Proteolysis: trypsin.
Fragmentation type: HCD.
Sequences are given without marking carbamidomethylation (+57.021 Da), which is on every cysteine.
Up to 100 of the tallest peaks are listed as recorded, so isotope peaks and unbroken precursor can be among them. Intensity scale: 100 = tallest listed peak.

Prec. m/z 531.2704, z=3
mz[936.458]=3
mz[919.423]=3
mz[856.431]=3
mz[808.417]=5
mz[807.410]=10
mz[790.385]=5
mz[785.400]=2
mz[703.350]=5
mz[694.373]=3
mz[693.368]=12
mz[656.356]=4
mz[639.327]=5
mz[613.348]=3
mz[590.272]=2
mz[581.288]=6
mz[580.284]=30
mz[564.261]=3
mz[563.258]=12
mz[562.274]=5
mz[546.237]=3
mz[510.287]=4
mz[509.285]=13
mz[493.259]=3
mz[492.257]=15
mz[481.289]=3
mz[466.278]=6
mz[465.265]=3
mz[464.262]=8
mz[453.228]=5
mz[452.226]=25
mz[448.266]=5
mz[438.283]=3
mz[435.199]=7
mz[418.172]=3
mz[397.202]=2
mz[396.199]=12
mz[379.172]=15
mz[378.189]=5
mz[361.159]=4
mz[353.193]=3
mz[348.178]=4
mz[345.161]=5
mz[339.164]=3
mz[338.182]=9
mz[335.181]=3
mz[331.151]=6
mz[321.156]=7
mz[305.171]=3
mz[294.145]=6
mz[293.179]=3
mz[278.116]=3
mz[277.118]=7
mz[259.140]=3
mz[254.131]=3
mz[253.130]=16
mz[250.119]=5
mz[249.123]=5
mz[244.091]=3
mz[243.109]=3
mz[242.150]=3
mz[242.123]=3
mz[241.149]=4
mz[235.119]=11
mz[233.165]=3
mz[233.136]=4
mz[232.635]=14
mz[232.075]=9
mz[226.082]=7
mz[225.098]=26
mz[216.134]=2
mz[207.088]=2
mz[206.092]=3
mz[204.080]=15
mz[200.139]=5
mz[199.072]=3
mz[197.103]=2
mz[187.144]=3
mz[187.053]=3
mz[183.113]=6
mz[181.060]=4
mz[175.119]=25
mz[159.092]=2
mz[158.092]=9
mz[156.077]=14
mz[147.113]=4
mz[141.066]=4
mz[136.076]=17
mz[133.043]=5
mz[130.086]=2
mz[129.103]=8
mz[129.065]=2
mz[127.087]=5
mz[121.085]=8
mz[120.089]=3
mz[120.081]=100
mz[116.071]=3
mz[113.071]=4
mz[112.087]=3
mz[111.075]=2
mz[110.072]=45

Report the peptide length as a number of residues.
13 residues in total.

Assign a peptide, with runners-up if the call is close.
{"NIQVSHQEFSKM(ox)K": "highly likely"}

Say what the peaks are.
110.072 H immonium, 111.075 H immonium M+1, 120.081 F immonium, 121.085 F immonium M+1, 129.103 y1-H2O, 130.086 y1-NH3, 147.113 y1, 200.139 a2, 277.118 y2-NH3, 294.145 y2, 338.182 b3-H2O, 339.164 b3-NH3, 452.226 int(QVSH), 453.228 int(QVSH) M+1, 492.257 y4-NH3, 493.259 y12+++, 509.285 y4, 510.287 y4 M+1, 639.327 y5-NH3, 656.356 y5, 785.400 y6, 790.385 b7-NH3, 807.410 b7, 808.417 b7 M+1, 919.423 b8-NH3, 936.458 b8